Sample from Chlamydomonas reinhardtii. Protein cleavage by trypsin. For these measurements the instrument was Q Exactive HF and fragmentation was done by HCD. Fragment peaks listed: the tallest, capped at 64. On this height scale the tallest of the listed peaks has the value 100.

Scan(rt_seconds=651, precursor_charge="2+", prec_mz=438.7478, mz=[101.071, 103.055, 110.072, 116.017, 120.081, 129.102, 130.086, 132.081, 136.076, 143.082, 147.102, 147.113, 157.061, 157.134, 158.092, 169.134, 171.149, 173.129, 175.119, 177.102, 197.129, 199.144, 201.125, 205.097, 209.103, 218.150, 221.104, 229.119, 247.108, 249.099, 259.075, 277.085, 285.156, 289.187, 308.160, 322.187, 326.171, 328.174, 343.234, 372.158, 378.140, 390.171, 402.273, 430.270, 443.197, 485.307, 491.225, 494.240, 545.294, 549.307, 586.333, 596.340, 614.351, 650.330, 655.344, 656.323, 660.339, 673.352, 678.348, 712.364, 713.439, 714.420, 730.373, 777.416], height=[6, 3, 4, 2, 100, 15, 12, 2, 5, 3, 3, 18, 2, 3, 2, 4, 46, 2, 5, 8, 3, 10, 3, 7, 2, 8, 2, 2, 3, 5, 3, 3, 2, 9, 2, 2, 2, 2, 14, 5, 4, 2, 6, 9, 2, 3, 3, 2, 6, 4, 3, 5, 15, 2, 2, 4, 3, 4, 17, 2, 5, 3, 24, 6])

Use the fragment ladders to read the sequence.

Precursor m/z 438.7478, charge 2+, neutral mass 875.481 Da.

y series from the C-terminal end, starting value H2O + H+ (19.018):
y1 147.113: +128.095 = K
y2 218.150: +71.037 = A
y3 289.187: +71.037 = A
y4 402.273: +113.086 = L/I
y5 549.307: +147.034 = M(+15.99)
y6 678.348: +129.041 = E
y7 777.416: +99.068 = V
From the final y ion to the full peptide (MH+): 99.07 = V

b series, read from the N-terminus, starting from a proton (1.007):
b2 199.144: +198.137 = a gap consistent with V + V
b? 730.373: +531.229 = a gap of unknown composition
Mass difference, last b ion to MH+ minus H2O: 128.10 = K

The peptide that matches is VVEM(+15.99)LAAK, with a calculated mass of 875.479 Da. Note that the steps do not separate L from I.

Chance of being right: 99%
Explained peaks:
* 129.102 = y1-18
* 130.086 = y1-17
* 147.113 = y1
* 171.149 = a2
* 199.144 = b2
* 201.125 = y2-17
* 218.150 = y2
* 289.187 = y3
* 372.158 = int(EM(+15.99)L-18)
* 390.171 = int(EM(+15.99)L)
* 402.273 = y4
* 485.307 = y5-64
* 549.307 = y5
* 614.351 = y6-64
* 660.339 = y6-18
* 678.348 = y6
* 712.364 = b7-18
* 730.373 = b7
* 777.416 = y7